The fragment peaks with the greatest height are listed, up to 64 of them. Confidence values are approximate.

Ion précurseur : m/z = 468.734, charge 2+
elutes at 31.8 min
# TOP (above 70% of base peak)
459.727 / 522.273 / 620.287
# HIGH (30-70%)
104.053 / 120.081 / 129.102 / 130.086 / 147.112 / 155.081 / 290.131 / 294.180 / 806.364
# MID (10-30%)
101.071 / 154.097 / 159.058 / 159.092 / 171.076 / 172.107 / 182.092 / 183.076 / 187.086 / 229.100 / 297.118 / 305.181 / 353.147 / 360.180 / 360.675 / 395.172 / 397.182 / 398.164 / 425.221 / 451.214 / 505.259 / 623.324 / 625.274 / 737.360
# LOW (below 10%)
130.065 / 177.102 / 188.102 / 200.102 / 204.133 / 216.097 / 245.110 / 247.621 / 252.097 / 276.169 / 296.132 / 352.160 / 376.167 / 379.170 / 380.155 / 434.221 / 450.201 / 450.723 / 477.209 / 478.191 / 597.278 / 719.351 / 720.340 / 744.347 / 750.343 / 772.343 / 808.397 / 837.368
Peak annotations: 147.112 y1, 294.180 y2, 425.221 y3, 522.273 y4, 623.324 y5, 737.360 y6, 808.397 y7, 200.102 b2, 129.102 y1-H2O, 130.086 y1-NH3, 276.169 y2-H2O, 719.351 y6-H2O, 720.340 y6-NH3, 360.180 y6-H2O^2+, 360.675 y6-NH3^2+, 182.092 b2-H2O, 183.076 b2-NH3, 296.132 b3-H2O, 297.118 b3-NH3, 397.182 b4-H2O, 398.164 b4-NH3, 625.274 b6-H2O, 772.343 b7-H2O, 101.071 a1, 172.107 a2, 459.727 p-H2O^2+, 188.102 int. NT-CO, 216.097 int. NT, 229.100 int. PM, 376.167 int. PMF, 104.053 imm M, 120.081 imm F
Candidates:
1. QANTPMFK, probability 0.99
Monoisotopic mass: 935.4535 Da
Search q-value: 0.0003
Source protein: Serine hydroxymethyltransferase (AXG93_313s1130, A0A176VGA1)
Organism: Marchantia polymorpha
Neutral mass: 935.453 Da
Order not fixed by the main ion series: none
Probably co-isolated: MWDAETGK [z=2] - 204.133 y2, 305.181 y3, 434.221 y4, 505.259 y5, 620.287 y6, 806.364 y7

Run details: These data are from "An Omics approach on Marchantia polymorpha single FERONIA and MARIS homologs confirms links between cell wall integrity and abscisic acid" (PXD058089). Taxon: Marchantia polymorpha. Digestion was done with trypsin. Mass spectrometer: Q Exactive Plus. Fragmentation method: HCD.